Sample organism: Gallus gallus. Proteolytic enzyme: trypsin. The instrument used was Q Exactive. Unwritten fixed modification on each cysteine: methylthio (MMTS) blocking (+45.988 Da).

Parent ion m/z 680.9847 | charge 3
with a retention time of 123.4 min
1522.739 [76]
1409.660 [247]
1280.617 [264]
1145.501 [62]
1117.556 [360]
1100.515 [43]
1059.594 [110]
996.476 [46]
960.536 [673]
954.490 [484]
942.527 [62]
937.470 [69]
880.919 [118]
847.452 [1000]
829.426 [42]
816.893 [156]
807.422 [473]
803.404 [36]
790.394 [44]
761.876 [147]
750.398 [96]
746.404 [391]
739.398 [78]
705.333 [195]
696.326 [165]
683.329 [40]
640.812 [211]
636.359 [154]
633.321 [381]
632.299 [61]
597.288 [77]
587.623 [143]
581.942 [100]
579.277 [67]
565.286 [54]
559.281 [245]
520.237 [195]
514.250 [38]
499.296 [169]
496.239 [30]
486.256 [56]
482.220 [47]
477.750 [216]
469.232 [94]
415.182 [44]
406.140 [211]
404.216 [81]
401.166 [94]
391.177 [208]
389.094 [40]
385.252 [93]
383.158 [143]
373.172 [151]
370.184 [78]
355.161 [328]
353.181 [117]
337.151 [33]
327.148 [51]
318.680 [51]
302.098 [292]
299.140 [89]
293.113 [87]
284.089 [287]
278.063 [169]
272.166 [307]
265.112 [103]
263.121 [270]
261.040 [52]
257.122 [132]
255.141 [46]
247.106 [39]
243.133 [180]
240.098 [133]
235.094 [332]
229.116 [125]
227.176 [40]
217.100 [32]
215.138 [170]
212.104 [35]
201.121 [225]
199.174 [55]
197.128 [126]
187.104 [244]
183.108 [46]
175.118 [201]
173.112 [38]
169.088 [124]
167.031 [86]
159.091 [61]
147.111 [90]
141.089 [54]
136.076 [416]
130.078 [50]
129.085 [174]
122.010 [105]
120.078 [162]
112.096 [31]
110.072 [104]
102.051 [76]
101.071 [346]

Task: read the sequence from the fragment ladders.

The precursor m/z of 680.9847 at charge 3+ translates to a neutral mass of 2039.932 Da.

y series, C-terminal end first, starting from the mass of water plus a proton (19.018):
y1 175.118: +156.100 = R
y2 272.166: +97.048 = P
y3 385.252: +113.086 = L/I
y4 499.296: +114.044 = N
y5 636.359: +137.063 = H
y6 750.398: +114.039 = N
y7 807.422: +57.024 = G
y8 954.490: +147.068 = F
y9 1117.556: +163.066 = Y
y10 1280.617: +163.061 = Y
y11 1409.660: +129.043 = E
y12 1522.739: +113.079 = L/I
Going from the last y ion to the whole peptide (MH+): 518.20 = residues not identified by this step

Combined: <518.20>LEYYFGNHNLPR. These steps give only the mass of each gap. Any L could be I.

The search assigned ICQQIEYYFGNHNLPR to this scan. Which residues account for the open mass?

518.20 Da is IC(+45.99)QQ, whose residues add up to 518.198.
Peptide mass: 2039.935 Da (calculated).

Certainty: confident
Matched peaks:
954.490: y8
807.422: y7
136.076: Y immonium
1117.556: y9
101.071: Q immonium
235.094: a2
272.166: y2
1280.617: y10
1409.660: y11
559.281: y9²⁺
477.750: y8²⁺
640.812: y10²⁺
175.118: y1
705.333: y11²⁺
499.296: y4
696.326: y11-H2O²⁺
120.078: F immonium
816.893: y13-H2O²⁺
636.359: y5
761.876: y12²⁺
880.919: y14-H2O²⁺
110.072: H immonium
750.398: y6
469.232: y8-NH3²⁺
385.252: y3
404.216: y7²⁺
1522.739: y12
937.470: y8-NH3
632.299: b5
318.680: y5²⁺
255.141: y2-NH3
790.394: y7-NH3
1100.515: y9-NH3
Probably co-isolated: EGDVLTLLESER [z=2] - b3 302.098, b4 401.166, b5 514.250, y4 520.237, y5 633.321, y6 746.404, y7 847.452, y8 960.536